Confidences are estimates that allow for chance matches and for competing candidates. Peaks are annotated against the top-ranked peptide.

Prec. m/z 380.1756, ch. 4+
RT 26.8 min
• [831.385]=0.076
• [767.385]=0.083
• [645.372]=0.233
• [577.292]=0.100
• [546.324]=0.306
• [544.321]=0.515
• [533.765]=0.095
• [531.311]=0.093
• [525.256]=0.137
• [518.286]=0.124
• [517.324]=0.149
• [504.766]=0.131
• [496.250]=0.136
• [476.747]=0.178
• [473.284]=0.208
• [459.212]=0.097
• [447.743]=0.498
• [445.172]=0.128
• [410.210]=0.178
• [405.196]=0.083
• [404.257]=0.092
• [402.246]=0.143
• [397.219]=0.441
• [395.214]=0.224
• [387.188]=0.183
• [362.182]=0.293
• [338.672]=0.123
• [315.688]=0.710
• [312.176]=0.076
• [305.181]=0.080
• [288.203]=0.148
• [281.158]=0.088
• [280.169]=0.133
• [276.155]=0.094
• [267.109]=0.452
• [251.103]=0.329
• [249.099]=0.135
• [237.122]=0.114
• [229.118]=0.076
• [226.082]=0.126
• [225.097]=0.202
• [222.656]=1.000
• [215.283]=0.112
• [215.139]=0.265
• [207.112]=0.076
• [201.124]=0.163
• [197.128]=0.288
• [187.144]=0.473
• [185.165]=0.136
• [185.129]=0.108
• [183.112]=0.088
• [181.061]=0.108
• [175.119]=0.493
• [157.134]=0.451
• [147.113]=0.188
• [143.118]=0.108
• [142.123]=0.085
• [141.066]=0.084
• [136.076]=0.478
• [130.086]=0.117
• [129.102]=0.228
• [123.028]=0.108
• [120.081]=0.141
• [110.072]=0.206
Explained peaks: y1 = 175.119, y2 = 312.176, y3 = 459.212, y7 = 831.385, b2 = 185.129, y3-CH4SO = 395.214, y7-CH4SO = 767.385, a2 = 157.134, imm. H = 110.072, imm. Y = 136.076
Sequence: ALDYSHSN[Deamidated]GIM[Oxidation]HR
Conf.: very low, 25%
Measured neutral mass: 1516.673 Da

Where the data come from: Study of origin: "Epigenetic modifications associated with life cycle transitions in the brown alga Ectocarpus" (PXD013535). Species of origin: Ectocarpus siliculosus. Experimental condition: strain: Ec32; material: histones from isolated nuclei; extract: acid-extracted histones, SDS-PAGE gel band, protease digest. Proteolysis: trypsin. The fragmentation method was HCD, and the measurements were made on Q Exactive HF-X.